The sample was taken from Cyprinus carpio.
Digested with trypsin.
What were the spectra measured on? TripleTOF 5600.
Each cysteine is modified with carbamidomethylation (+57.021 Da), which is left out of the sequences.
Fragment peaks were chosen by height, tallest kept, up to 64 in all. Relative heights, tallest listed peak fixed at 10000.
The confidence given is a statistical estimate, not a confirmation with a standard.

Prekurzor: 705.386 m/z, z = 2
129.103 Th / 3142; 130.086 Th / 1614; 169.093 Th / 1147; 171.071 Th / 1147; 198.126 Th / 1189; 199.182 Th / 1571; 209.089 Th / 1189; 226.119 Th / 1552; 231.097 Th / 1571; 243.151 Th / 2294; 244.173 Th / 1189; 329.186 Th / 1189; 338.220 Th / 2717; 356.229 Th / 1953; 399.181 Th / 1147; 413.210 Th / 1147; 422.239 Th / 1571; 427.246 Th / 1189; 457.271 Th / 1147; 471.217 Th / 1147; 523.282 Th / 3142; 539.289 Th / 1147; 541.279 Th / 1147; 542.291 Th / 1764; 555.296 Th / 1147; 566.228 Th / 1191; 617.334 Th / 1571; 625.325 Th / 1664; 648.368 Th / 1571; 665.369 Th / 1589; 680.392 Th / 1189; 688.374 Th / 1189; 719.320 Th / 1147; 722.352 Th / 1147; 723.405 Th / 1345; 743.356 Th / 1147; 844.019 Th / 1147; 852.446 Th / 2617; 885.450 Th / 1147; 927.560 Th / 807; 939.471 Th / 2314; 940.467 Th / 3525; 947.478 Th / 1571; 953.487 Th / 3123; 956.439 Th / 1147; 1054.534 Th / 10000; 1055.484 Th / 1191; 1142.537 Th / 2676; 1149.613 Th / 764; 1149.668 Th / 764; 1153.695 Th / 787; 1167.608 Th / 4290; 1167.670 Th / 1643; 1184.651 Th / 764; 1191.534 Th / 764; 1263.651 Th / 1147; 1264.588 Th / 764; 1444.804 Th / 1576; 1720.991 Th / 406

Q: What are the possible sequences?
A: {"NKLTTESITGAFK": "99%"}

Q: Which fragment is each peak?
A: 129.103 y1-H2O+, 130.086 y1-NH3+, 226.119 b2-NH3+, 338.220 b3-H2O+, 356.229 b3+, 422.239 y4+, 457.271 b4+, 523.282 y5+, 648.368 y12++, 723.405 y7+, 852.446 y8+, 953.487 y9+, 1054.534 y10+, 1149.613 y11-H2O+, 1167.608 y11+, 1263.651 b12+

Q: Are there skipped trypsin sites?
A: The sequence shows 1: after K2.